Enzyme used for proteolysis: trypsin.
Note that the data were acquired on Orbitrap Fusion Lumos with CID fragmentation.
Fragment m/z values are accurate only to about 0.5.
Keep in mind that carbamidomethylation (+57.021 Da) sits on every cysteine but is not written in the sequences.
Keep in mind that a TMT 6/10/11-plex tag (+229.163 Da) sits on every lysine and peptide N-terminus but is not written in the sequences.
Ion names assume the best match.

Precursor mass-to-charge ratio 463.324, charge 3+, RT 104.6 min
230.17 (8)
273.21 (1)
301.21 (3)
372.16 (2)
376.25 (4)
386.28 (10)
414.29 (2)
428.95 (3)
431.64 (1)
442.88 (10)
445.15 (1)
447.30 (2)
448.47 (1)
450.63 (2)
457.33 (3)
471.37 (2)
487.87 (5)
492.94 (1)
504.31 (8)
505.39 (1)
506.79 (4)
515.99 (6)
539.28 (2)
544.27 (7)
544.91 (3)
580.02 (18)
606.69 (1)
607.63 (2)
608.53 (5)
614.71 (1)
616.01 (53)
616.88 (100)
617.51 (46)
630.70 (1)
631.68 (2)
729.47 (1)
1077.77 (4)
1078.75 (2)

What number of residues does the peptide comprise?
7 residues in total.

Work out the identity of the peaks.
376.25,y1
447.30,y2
504.31,y3
617.51,y4
487.87,y5++
544.27,y6++
301.21,b1
414.29,b2
442.88,b4++
471.37,b5++
506.79,b6++
386.28,a2 or b3++
457.33,prec-H2O+++
505.39,y3 13C

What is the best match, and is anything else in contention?
ALKLGAK
How sure: near certain, 99%

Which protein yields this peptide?
Coatomer subunit delta (Arcn1, Q66H80), residues 225 to 231; the same sequence is also encoded elsewhere (other genes: 1).

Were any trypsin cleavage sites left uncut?
The count is 1, after K3.